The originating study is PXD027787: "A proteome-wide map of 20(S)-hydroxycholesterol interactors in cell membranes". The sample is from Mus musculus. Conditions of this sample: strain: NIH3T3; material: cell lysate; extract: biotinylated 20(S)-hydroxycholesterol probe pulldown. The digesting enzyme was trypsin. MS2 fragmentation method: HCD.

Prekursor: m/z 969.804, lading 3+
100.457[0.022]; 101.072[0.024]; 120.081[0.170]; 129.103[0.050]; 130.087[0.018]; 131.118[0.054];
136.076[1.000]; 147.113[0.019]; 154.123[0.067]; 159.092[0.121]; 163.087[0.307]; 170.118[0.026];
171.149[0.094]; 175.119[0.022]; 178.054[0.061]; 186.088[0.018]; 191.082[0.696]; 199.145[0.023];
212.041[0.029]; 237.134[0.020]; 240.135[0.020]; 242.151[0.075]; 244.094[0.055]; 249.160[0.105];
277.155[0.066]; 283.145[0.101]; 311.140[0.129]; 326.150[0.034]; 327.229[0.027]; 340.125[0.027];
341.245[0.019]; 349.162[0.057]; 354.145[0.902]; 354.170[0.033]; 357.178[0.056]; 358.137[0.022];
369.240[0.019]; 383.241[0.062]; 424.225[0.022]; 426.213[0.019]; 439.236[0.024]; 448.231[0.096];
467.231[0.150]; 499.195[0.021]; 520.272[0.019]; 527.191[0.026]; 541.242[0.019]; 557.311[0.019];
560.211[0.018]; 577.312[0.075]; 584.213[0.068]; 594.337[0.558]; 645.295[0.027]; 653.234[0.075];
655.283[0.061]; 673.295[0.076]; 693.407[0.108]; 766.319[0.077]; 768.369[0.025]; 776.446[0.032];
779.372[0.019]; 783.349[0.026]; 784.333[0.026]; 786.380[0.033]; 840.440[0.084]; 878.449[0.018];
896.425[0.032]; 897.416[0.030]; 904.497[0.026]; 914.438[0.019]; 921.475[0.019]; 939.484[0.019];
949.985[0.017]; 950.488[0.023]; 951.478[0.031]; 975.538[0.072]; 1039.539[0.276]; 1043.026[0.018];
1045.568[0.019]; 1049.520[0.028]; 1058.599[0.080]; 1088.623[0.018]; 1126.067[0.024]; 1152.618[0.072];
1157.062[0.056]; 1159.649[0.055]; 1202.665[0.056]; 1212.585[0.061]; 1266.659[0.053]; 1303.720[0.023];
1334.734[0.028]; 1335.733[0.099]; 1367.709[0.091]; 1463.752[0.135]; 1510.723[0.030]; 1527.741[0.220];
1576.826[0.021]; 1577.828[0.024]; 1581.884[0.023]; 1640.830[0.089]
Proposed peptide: [+43.0058]-FYIQGGDWGSLIC[+57.0215]TNIAQM[+15.9949]VPNHVK (confidence 90%)
PTMs: carbamylation on the N-terminus, carbamidomethylation on C13 and oxidation on M19
Chemical formula: C129H195N35O38S2
Calculated monoisotopic mass: 2906.3844 Da
Matched intensity: 75%
Bond coverage: 15 of 24
Order not shown by the fragments: G5-L11, A17-Q18, P21-N22, H23-V24
Peak annotations: 136.076 (immonium Y); 354.145 (b2); 191.082 (b1); 594.337 (y5); 163.087 (a1); 1039.539 (y9); 1527.741 (y13); 120.081 (immonium F); 467.231 (b3); 1463.752 (y13-CH4SO); 159.092 (immonium W); 693.407 (y6); 249.160 (int YI-CO); 448.231 (int VPNH); 1367.709 (y12); 1640.830 (y14); 840.440 (y7); 242.151 (int IQ); 577.312 (y5-NH3); 975.538 (y9-CH4SO); 1152.618 (y10); 277.155 (int YI); 383.241 (y3); 1212.585 (y22-NH3^2+); 349.162 (int PNH); 1202.665 (y11-CH4SO); 1157.062 (y21^2+); 1266.659 (y11); 129.103 (y1-H2O); 326.150 (a2); 776.446 (y7-CH4SO); 951.478 (y8-NH3); 1510.723 (y13-NH3); 904.497 (y8-CH4SO); 101.072 (immonium Q); 439.236 (a3); 1577.828 (y14-CH4SO 13C); 1303.720 (y12-CH4SO); 358.137 (int QGGD); 1576.826 (y14-CH4SO); 237.134 (int HV); 520.272 (y9^2+); 147.113 (y1); 186.088 (int QG); 130.087 (y1-NH3); 1088.623 (y10-CH4SO)